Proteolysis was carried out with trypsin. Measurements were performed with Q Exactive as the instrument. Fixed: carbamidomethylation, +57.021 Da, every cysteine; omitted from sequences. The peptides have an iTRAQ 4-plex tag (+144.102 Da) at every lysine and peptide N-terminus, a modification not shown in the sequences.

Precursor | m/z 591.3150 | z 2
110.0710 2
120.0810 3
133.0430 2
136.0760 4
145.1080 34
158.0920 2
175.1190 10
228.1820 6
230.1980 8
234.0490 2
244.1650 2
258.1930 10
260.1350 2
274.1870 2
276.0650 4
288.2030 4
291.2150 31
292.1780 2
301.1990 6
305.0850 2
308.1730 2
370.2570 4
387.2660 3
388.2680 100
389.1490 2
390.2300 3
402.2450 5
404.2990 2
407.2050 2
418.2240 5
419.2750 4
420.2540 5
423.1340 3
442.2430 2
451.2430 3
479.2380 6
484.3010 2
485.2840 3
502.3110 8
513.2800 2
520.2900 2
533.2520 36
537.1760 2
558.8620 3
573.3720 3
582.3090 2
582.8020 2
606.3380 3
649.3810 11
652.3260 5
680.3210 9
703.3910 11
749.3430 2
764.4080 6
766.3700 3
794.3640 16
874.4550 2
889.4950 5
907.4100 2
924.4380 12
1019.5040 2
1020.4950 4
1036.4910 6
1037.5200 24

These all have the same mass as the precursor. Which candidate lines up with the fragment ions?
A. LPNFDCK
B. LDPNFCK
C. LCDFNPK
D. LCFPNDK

The answer is C, LCDFNPK.

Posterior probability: 0.99
Marked peaks:
120.0810 imm. F
133.0430 imm. C(cam)
145.1080 tag ion
230.1980 a1
258.1930 b1
274.1870 y1-NH3
276.0650 int(CD)
291.2150 y1
370.2570 y2-H2O
388.2680 y2
390.2300 a2
418.2240 b2
423.1340 int(CDF)
484.3010 y3-H2O
485.2840 y3-NH3
502.3110 y3
533.2520 b3
537.1760 int(CDFN)
582.3090 precursor-H2O²⁺
582.8020 precursor-NH3²⁺
649.3810 y4
652.3260 a4
680.3210 b4
764.4080 y5
766.3700 a5
794.3640 b5
907.4100 y6-NH3
924.4380 y6